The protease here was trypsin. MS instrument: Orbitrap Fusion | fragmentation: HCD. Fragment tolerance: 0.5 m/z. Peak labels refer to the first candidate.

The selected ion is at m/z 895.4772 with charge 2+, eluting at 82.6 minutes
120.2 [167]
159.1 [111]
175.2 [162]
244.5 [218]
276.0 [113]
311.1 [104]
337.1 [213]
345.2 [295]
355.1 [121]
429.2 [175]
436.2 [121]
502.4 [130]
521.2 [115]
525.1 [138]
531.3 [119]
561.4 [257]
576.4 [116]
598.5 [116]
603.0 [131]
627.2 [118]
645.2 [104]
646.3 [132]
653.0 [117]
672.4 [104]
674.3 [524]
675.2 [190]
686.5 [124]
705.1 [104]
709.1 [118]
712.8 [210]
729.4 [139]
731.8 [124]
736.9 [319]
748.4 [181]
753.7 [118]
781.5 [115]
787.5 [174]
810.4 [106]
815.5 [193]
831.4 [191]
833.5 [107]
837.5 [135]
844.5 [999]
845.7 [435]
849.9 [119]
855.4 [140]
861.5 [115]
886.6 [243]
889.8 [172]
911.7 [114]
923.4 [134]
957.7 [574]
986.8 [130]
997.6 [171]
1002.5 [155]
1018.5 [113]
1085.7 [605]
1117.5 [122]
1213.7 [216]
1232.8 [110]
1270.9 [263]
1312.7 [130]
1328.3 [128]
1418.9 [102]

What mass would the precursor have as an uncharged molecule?
That works out to 1788.940 Da: (m/z − 1.00728) × 2.

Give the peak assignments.
175.2 -> y1, 561.4 -> y5, 674.3 -> y6, 787.5 -> y7, 844.5 -> y8, 957.7 -> y9, 1085.7 -> y10, 1213.7 -> y11, 1270.9 -> y12, 781.5 -> y15++, 833.5 -> b8, 355.1 -> b4-H2O, 502.4 -> b5-H2O, 815.5 -> b8-H2O, 345.2 -> y3 or a4, 886.6 -> parent-H2O++, 120.2 -> F immonium, 675.2 -> y6 M+1

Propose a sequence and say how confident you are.
EVGSFGQQLGIISEAVR (firm, 99%)

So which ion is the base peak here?
Ion: y8. m/z: 844.5. Corresponds to the last 8 residues (GIISEAVR), charge 1+.

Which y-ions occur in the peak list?
y1, y5, y6, y7, y8, y9, y10, y11, y12 and y15.